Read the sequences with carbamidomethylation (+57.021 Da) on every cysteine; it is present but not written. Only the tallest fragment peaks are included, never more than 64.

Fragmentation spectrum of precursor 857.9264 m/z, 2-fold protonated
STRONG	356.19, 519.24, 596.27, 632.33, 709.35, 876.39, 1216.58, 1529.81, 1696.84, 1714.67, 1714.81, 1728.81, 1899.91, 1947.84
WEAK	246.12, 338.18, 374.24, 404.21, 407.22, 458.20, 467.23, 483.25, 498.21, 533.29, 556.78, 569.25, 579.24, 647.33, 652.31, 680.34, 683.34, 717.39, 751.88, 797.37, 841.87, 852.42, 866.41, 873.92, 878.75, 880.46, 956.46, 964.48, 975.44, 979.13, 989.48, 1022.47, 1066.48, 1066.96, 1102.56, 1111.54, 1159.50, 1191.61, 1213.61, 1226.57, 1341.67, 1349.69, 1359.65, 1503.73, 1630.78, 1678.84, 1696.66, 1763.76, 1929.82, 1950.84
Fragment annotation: {"b5-NH3": 596.27, "y4": 519.24, "b6-NH3": 709.35, "y7": 876.39, "y5": 632.33, "b3": 356.19, "y11++": 680.34, "b4-NH3": 467.23, "y8": 989.48, "y9": 1102.56, "y11": 1359.65, "y3": 404.21}
Peptide matches:
1. QQVQELLDELDEQK 0.99
Modifications: none
Precursor mass error: -2.3 ppm
Matched intensity: 18%
Bonds covered: 7 of 13
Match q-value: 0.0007
Protein match: Epidermal growth factor receptor substrate 15 (EPS15, P42566)
Location: 392-405
Species: Homo sapiens
Order not shown by the fragments: Q1-V3, Q4-E5, D8-E9, E12-K14

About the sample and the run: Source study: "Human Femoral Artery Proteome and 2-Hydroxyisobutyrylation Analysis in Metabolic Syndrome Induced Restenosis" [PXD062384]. Biological source: Homo sapiens. The proteins were cleaved with trypsin. The data come from timsTOF Pro. Where isotope peaks gave a fragment's charge, it was converted to its singly charged m/z.